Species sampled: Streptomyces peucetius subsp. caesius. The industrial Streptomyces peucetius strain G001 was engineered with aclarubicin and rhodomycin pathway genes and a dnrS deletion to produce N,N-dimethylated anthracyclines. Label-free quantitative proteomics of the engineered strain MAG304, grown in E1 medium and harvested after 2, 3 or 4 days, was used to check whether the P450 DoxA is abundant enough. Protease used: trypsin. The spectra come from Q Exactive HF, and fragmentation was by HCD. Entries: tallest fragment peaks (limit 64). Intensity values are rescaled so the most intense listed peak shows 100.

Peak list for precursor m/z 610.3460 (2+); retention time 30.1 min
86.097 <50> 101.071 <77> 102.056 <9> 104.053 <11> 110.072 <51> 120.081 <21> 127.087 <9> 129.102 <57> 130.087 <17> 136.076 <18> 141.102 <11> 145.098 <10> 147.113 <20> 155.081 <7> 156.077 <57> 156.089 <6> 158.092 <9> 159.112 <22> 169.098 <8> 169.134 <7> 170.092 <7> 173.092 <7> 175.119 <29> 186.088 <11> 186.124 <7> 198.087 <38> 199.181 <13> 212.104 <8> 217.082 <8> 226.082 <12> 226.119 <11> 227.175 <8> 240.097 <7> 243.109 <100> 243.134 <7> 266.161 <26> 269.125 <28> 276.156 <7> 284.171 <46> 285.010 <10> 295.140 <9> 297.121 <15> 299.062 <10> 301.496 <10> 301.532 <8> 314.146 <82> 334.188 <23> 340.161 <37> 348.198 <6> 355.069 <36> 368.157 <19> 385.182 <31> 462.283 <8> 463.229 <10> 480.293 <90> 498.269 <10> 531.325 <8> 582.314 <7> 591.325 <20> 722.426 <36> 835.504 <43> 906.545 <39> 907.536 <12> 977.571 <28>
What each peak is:
immonium L/I: 86.10
a1: 101.07
immonium E: 102.06
immonium H: 110.07
y1-H2O: 129.10
y1-NH3: 130.09
y1: 147.11
int NA-CO: 158.09
int NA: 186.09
int LL-CO: 199.18
b2-NH3: 226.08
int LL: 227.18
b2: 243.11
int LE: 243.13
y2-H2O: 266.16
y2: 284.17
b3-NH3: 297.12
b3: 314.15
int PVH: 334.19
b4-NH3: 368.16
b4: 385.18
y4-H2O: 462.28
int EPVH: 463.23
y4: 480.29
b5: 498.27
y5-H2O: 591.33
y6: 722.43
y7: 835.50
y8: 906.55
y9: 977.57
Candidate peptides:
1) [Carbamidomethyl]-ANAALLEPVHK (0.60)
Observed mass: 1218.677 Da